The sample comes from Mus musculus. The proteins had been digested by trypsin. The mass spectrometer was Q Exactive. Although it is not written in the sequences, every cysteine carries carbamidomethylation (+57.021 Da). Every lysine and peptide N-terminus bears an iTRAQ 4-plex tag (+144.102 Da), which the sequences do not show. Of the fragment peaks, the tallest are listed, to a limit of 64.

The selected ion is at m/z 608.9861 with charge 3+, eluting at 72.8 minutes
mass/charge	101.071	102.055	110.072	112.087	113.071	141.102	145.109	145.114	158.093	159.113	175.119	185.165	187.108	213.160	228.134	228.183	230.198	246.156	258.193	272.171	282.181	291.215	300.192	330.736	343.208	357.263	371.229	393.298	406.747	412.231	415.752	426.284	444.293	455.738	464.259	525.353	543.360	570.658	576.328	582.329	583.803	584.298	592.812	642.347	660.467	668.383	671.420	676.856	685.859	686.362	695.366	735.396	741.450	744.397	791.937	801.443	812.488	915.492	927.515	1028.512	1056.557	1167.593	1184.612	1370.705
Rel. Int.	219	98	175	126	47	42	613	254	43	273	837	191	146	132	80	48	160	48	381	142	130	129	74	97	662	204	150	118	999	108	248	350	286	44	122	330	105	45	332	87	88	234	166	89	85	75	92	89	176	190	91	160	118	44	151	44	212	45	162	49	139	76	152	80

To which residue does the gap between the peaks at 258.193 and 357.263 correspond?
Gap 99.070: valine (V), residue mass 99.068.

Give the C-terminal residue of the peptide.
Arginine, i.e. R.

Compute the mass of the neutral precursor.
Computed: 1823.936 Da. Method: (m/z − 1.00728) × 3.

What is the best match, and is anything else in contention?
LVSVQEDAGKS(ph)PAR
Estimated confidence: 0.99

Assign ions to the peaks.
| m/z | ion |
|---|---|
| 175.119 | y1 |
| 246.156 | y2 |
| 343.208 | y3 |
| 455.738 | y7^2 |
| 258.193 | b1 |
| 357.263 | b2 |
| 444.293 | b3 |
| 543.360 | b4 |
| 671.420 | b5 |
| 915.492 | b7 |
| 158.093 | y1-NH3 |
| 412.231 | y4-H3PO4 |
| 741.450 | y6-H3PO4 |
| 371.229 | y6-H3PO4^2 |
| 812.488 | y7-H3PO4 |
| 406.747 | y7-H3PO4^2 |
| 927.515 | y8-H3PO4 |
| 464.259 | y8-H3PO4^2 |
| 1056.557 | y9-H3PO4 |
| 1184.612 | y10-H3PO4 |
| 592.812 | y10-H3PO4^2 |
| 642.347 | y11-H3PO4^2 |
| 1370.705 | y12-H3PO4 |
| 685.859 | y12-H3PO4^2 |
| 735.396 | y13-H3PO4^2 |
| 426.284 | b3-H2O |
| 525.353 | b4-H2O |
| 230.198 | a1 |
| 576.328 | p-H3PO4^3 |
| 159.113 | internal-VS-CO |
| 187.108 | internal-VS |
| 228.134 | internal-VQ |
| 101.071 | immonium Q |
| 102.055 | immonium E |
| 112.087 | immonium R-NH3 |
| 145.109 | cleaved tag |
| 686.362 | y12-H3PO4^2+i |

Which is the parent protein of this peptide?
1-phosphatidylinositol 3-phosphate 5-kinase (Pikfyve, Q9Z1T6), residues 289 to 302.

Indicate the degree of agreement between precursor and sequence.
Referenced to the computed m/z of 608.9868, the error is -1.2 ppm.